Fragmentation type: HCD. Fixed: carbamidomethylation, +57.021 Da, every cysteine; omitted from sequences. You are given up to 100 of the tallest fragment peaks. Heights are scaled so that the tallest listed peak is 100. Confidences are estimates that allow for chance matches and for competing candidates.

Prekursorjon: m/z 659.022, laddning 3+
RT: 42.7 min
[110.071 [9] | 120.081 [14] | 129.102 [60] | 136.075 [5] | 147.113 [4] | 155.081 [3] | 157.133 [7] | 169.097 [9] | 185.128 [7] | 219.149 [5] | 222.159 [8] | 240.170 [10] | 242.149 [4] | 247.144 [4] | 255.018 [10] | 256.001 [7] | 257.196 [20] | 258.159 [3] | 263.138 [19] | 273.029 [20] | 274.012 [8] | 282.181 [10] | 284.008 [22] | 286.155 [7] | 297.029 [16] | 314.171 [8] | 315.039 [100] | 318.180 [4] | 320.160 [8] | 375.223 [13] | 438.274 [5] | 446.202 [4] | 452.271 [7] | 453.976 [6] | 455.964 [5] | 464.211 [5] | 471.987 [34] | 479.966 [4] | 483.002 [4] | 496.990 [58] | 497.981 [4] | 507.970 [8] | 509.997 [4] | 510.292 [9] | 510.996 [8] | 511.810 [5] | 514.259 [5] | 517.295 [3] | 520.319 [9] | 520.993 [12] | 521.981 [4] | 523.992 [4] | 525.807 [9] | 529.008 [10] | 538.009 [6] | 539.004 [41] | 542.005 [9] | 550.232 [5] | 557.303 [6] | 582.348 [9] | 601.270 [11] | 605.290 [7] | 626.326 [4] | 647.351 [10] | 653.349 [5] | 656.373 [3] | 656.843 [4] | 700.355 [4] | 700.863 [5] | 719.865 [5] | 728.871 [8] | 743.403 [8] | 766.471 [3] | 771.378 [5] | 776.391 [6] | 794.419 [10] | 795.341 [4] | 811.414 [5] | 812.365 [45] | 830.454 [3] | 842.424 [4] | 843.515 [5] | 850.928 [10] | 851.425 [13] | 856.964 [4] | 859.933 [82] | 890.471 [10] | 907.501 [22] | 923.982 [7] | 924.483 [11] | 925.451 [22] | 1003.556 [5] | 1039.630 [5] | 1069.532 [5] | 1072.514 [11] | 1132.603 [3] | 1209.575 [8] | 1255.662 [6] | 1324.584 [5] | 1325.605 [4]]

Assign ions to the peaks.
263.14 → y2
320.16 → y3
464.21 → y5
601.27 → y6
812.37 → y8
925.45 → y9
1072.51 → y10
1209.58 → y11
605.29 → y11^2
811.41 → y15^2
859.93 → y16^2
923.98 → y17^2
257.20 → b2
129.10 → b2^2
766.47 → b7
452.27 → b8^2
525.81 → b9^2
582.35 → b10^2
856.96 → b16^2
446.20 → y5-H2O
795.34 → y8-NH3
850.93 → y16-H2O^2
851.43 → y16-NH3^2
240.17 → b2-NH3
517.30 → b9-NH3^2
653.35 → precursor-NH3^3
282.18 → PAI internal
510.29 → PAILD internal
550.23 → PNHGSG internal
647.35 → PAILDH internal
110.07 → imm H
120.08 → imm F
924.48 → y17^2 iso1

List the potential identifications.
KKPAILDHFLPNHGSGPF
Reliability: 0.99
Other contenders: none

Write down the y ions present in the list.
y2, y3, y5, y6, y8, y9, y10, y11, y15, y16 and y17.

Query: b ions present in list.
b2, b7, b8, b9, b10 and b16.

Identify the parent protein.
Transcription factor RelB (RELB, Q01201), residues 437 to 454.

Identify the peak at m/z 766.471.
That's b7 at m/z 766.471, in other words the first 7 residues (KKPAILD), charge 1+.